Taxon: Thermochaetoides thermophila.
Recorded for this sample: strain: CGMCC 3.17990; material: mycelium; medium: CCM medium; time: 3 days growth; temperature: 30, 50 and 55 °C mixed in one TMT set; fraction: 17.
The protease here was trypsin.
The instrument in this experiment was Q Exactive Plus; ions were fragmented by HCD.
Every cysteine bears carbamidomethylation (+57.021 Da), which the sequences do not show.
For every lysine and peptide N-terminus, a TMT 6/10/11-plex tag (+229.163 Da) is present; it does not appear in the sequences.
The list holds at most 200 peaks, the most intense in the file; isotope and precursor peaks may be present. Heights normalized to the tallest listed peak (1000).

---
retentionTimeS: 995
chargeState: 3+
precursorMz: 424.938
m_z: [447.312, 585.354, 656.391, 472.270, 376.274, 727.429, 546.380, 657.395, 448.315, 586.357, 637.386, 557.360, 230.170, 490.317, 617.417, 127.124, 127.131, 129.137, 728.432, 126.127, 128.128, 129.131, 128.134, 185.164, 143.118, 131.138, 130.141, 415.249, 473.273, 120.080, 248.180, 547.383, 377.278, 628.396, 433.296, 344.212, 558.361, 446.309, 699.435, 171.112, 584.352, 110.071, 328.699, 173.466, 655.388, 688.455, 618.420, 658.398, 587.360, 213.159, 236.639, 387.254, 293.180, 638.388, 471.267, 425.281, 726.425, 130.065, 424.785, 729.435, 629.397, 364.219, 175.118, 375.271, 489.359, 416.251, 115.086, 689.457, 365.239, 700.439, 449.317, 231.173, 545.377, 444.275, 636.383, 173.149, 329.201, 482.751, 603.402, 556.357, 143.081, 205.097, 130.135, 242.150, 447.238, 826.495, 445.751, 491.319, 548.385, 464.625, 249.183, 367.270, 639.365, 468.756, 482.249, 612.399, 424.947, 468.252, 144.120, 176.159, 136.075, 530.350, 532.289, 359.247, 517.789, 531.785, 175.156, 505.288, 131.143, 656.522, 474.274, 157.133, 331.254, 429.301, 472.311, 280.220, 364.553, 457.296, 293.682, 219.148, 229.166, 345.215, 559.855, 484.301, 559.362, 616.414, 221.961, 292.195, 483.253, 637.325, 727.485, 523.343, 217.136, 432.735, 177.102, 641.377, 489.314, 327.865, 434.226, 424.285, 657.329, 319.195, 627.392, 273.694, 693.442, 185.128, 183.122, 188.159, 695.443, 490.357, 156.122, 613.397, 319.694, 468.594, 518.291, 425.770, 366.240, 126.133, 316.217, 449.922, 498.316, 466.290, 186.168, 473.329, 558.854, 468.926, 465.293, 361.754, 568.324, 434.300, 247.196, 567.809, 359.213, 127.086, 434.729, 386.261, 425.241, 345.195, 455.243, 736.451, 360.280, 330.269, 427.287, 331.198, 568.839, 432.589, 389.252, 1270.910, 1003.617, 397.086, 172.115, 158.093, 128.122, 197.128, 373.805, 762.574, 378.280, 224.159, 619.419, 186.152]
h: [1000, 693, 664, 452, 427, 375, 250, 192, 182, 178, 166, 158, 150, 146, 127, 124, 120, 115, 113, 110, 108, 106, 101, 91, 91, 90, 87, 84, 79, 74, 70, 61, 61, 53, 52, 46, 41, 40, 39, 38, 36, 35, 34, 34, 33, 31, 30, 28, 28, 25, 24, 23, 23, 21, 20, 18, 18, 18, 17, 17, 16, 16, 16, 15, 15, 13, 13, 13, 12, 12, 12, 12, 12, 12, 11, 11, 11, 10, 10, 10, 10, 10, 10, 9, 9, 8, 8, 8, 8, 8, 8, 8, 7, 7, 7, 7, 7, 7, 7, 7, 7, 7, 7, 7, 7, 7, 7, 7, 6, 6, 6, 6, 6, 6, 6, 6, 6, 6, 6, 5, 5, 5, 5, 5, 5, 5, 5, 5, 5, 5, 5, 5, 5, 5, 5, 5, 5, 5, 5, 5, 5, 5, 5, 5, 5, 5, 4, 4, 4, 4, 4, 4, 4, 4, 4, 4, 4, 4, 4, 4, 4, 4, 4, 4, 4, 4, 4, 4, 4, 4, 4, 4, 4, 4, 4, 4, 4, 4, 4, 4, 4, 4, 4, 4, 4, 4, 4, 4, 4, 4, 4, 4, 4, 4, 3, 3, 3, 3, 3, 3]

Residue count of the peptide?
9 amino acid residues.

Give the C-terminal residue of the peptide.
K = lysine.

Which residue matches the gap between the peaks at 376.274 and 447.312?
The difference is 71.038, which corresponds to alanine (A), residue mass 71.037.

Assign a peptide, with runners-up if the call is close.
1. NAGLAAVAK [99%]

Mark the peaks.
- internal AA-CO, 115.086
- reporter, 126.127
- reporter, 126.133
- reporter, 127.124
- reporter, 127.131
- reporter, 128.122
- reporter, 128.128
- reporter, 128.134
- reporter, 129.131
- reporter, 129.137
- reporter, 130.135
- reporter, 130.141
- reporter, 131.138
- reporter, 131.143
- internal AA, 143.081
- internal GL-CO, 143.118
- internal GL-CO iso1, 144.120
- internal LA-CO, 157.133
- internal GL, 171.112
- internal GL iso1, 172.115
- internal LA, 185.128
- y2++, 224.159
- intact tag, 230.170
- intact tag iso1, 231.173
- internal AGL, 242.150
- y3++, 273.694
- a1, 316.217
- b1, 344.212
- b1 iso1, 345.215
- y1-NH3, 359.247
- y1, 376.274
- y1 iso1, 377.278
- y1 iso2, 378.280
- a2, 387.254
- b2, 415.249
- b2 iso1, 416.251
- y2-H2O, 429.301
- a3, 444.275
- y2, 447.312
- y2 iso1, 448.315
- y2 iso2, 449.317
- b3-NH3, 455.243
- b3, 472.270
- b3 iso1, 473.273
- b3 iso2, 474.274
- y3, 546.380
- y3 iso1, 547.383
- y3 iso2, 548.385
- a4, 557.360
- a4 iso1, 558.361
- a4 iso2, 559.362
- b4-NH3, 568.324
- b4, 585.354
- b4 iso1, 586.357
- b4 iso2, 587.360
- y4, 617.417
- y4 iso1, 618.420
- y4 iso2, 619.419
- a5, 628.396
- a5 iso1, 629.397
- b5-NH3, 639.365
- b5, 656.391
- b5 iso1, 657.395
- b5 iso2, 658.398
- y5, 688.455
- y5 iso1, 689.457
- a6, 699.435
- a6 iso1, 700.439
- b6, 727.429
- b6 iso1, 728.432
- b6 iso2, 729.435
- b7, 826.495